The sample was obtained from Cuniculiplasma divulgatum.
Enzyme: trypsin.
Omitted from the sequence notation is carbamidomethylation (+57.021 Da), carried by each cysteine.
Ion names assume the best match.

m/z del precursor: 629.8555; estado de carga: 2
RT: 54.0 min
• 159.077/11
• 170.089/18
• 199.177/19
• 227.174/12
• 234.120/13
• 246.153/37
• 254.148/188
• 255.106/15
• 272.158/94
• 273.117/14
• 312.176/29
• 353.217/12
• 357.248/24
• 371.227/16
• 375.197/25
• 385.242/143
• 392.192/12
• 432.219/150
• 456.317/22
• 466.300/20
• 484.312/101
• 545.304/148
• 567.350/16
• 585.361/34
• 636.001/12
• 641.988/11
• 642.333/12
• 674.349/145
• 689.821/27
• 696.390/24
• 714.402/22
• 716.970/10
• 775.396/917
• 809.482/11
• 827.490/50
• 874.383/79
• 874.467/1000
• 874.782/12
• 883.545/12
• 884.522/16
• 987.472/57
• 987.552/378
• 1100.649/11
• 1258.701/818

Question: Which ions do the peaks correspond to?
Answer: y2 246.15; y3 375.20; y4 432.22; y5 545.30; y6 674.35; y7 775.40; y8 874.47; y9 987.55; y10 1100.65; b2 159.08; b3 272.16; b4 385.24; b5 484.31; b6 585.36; b7 714.40; b8 827.49; b9 884.52; b3-H2O 254.15; b5-H2O 466.30; b6-H2O 567.35; b7-H2O 696.39; b8-H2O 809.48; a4 357.25; a5 456.32; precursor 1258.70; int II 227.17

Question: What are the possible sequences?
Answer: GTIIVTELGEAR, probability 99%

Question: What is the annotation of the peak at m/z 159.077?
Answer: m/z 159.077 = b2; the first 2 residues (GT), charge 1+.

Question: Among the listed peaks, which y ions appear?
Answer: y2, y3, y4, y5, y6, y7, y8, y9 and y10.

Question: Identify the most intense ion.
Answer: At m/z 874.467: y8, corresponding to the last 8 residues (VTELGEAR), charge 1+.

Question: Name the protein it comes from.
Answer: Small ribosomal subunit protein eS8 (rps8e, A0A1R4A6K2), residues 98 to 109.